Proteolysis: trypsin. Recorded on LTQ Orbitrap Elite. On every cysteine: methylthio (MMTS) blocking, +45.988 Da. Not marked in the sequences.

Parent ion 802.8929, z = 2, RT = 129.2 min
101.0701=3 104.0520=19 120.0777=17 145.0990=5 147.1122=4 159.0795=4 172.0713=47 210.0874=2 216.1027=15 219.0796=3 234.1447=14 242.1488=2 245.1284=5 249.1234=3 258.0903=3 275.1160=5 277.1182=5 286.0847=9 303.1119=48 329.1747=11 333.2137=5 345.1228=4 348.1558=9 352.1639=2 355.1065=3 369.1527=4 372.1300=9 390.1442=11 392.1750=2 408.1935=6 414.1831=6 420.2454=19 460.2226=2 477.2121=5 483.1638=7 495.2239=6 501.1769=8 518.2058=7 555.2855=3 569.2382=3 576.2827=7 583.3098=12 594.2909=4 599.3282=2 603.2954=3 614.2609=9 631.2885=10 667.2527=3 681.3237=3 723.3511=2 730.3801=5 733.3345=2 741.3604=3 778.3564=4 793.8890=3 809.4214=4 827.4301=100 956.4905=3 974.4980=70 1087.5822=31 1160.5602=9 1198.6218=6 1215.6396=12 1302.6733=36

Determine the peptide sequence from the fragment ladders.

Converting the precursor at m/z 802.8929 (2+) to neutral mass gives 1603.771 Da.

For the y series, read from the C-terminus and start from water plus a proton (19.018):
y1 147.1122: +128.0944 = K
y2 234.1447: +87.0325 = S
y3 333.2137: +99.0690 = V
y4 420.2454: +87.0317 = S
y5 583.3098: +163.0644 = Y
y6 730.3801: +147.0703 = F
y7 827.4301: +97.0500 = P
y8 974.4980: +147.0679 = F
y9 1087.5822: +113.0842 = L/I
y10 1215.6396: +128.0574 = Q
y11 1302.6733: +87.0337 = S
What is left from the last y ion to MH+: 302.11 = unidentified residues

b series, N-terminal end first, starting from the mass of a proton (1.007):
b2 172.0713: +171.0640 = possibly G + N
b3 303.1119: +131.0406 = M
b4 390.1442: +87.0323 = S
b5 518.2058: +128.0616 = Q
b6 631.2885: +113.0827 = L/I
b7 778.3564: +147.0679 = F

The steps fix <171.0640>MSQLFPFYSVSK, where a mass stands for residues that they leave open. I and L are not distinguished.

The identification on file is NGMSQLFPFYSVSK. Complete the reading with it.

NG weighs 171.064, for the gap of 171.0640.
The whole peptide comes to 1603.770 Da, against 1603.771 measured.

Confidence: confident
Annotation: 101.0701 (Q immonium), 104.0520 (M immonium), 147.1122 (y1), 172.0713 (b2), 219.0796 (MS internal), 234.1447 (y2), 242.1488 (QL internal), 245.1284 (FP internal), 275.1160 (a3), 286.0847 (b3-17), 303.1119 (b3), 333.2137 (y3), 372.1300 (b4-18), 390.1442 (b4), 408.1935 (PFY internal), 420.2454 (y4), 460.2226 (MSQL internal), 495.2239 (PFYS internal), 501.1769 (b5-17), 518.2058 (b5), 583.3098 (y5), 594.2909 (PFYSV internal), 603.2954 (a6), 614.2609 (b6-17), 631.2885 (b6), 681.3237 (PFYSVS internal), 730.3801 (y6), 778.3564 (b7), 793.8890 (precursor-18(2+)), 809.4214 (y7-18), 827.4301 (y7), 956.4905 (y8-18), 974.4980 (y8), 1087.5822 (y9), 1198.6218 (y10-17), 1215.6396 (y10), 1302.6733 (y11)